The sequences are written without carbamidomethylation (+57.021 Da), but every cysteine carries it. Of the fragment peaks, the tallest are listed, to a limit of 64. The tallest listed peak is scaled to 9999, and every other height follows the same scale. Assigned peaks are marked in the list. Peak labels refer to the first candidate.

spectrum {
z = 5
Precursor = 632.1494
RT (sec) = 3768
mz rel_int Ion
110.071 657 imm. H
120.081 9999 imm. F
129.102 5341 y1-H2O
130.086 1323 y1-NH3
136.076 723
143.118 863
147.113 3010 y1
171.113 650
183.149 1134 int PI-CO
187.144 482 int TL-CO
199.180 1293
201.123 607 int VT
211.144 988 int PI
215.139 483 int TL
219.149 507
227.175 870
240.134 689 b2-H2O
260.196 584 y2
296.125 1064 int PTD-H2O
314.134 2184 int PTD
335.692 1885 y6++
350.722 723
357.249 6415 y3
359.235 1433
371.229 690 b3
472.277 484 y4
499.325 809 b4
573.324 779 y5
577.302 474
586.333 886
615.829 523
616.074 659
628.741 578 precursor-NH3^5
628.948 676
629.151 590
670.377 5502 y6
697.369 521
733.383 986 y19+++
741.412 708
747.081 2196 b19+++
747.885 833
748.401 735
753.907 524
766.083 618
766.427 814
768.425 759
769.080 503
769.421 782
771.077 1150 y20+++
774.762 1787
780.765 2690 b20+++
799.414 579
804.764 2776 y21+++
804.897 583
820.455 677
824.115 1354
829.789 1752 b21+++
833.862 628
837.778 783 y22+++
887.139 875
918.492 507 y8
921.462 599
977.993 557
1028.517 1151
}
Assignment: KELKFVTLVFRHGDRSPIDTFPTDPIK (confident, 99%)
Modifications: none
Molecular formula: C146H230N38O40
Backbone bonds with an ion: 14 of 26
Source protein: Prostatic acid phosphatase (ACP3, P15309)
Location: 33-59
Protein's organism: Homo sapiens
Neutral mass: 3155.711 Da
Order taken from the database: K1-L3, V9-D19

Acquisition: Source species: Homo sapiens. The sample: material: ejaculated spermatozoa. Precursor fragmentation: HCD.